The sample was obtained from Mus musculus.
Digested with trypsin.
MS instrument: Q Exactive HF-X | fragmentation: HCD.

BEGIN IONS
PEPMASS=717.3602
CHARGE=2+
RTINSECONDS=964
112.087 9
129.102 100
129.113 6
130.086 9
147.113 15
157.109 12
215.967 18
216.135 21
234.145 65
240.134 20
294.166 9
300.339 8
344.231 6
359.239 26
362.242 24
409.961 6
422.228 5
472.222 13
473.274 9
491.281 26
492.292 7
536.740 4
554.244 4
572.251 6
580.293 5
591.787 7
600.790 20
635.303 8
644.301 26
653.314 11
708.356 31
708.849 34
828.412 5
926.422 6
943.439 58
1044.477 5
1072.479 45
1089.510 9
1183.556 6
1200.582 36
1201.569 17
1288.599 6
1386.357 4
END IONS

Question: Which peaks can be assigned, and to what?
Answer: 112.087 (imm R-NH3), 129.102 (y1-H2O), 129.113 (a1), 130.086 (y1-NH3), 147.113 (y1), 216.135 (y2-H2O), 234.145 (y2), 294.166 (b2), 344.231 (y3-H2O), 362.242 (y3), 422.228 (b3), 472.222 (b8²⁺), 473.274 (y4-H2O), 491.281 (y4), 536.740 (b9²⁺), 580.293 (b5), 591.787 (b10-H2O²⁺), 600.790 (b10²⁺), 635.303 (b11-H2O²⁺), 644.301 (b11²⁺), 708.356 (precursor-H2O²⁺), 708.849 (precursor-NH3²⁺), 828.412 (b7), 926.422 (b8-NH3), 943.439 (b8), 1072.479 (b9), 1183.556 (b10-NH3), 1200.582 (b10)

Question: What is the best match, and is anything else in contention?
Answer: RHQGTFTDEKSK [99%]

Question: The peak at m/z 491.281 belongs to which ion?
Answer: m/z 491.281 is labelled y4, which refers to the last 4 residues (EKSK), charge 1+.